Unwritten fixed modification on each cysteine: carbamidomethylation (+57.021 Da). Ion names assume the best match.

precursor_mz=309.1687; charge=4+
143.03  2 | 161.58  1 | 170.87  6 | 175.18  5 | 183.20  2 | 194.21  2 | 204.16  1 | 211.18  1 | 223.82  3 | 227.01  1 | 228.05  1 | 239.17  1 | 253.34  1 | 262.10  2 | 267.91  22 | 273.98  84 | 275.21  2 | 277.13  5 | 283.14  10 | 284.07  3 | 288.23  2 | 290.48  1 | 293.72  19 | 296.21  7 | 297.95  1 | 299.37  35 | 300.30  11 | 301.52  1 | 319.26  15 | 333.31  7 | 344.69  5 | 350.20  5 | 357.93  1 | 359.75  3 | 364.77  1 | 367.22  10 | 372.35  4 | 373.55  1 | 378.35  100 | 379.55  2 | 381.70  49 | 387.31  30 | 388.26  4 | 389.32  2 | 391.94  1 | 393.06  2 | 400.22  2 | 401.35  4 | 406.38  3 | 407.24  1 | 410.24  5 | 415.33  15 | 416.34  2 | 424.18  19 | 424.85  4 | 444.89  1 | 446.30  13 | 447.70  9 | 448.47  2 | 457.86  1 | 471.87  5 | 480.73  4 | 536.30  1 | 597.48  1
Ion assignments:
m/z 273.98: y2 +VR
m/z 387.31: y3 +L
m/z 299.37: y5 2+ +PI
m/z 447.70: y7 2+ +CH
m/z 378.35: y9 3+ +TH
m/z 319.26: b5 2+
m/z 424.18: b7 2+ +PI
m/z 480.73: b8 2+ +L
m/z 415.33: b7-H2O 2+
m/z 388.26: y3 M+1
What it could be:
#1 TTHCHPILVR: 99%
Formula: C53H88N18O14S
Calculated mass: 1232.6448 Da
Matched intensity: 56%
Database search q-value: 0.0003
Species: Oryza sativa
Stretches of unproven order: T2-H3, C4-H5, P6-I7, V9-R10

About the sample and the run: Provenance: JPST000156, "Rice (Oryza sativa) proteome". In terms of species, the sample is from Oryza sativa. Shotgun proteogenomics of undifferentiated cultured rice cells to build a proteome database that maps peptides to the rice genome and finds novel gene features. Tryptic digests were analysed unfractionated or after strong cation exchange or isoelectric focusing fractionation. Sample details: material: undifferentiated cultured cells; extract: tryptic digest. Enzyme: trypsin. Instrument | LTQ Orbitrap. Expect fragment mass errors of up to 0.5 m/z.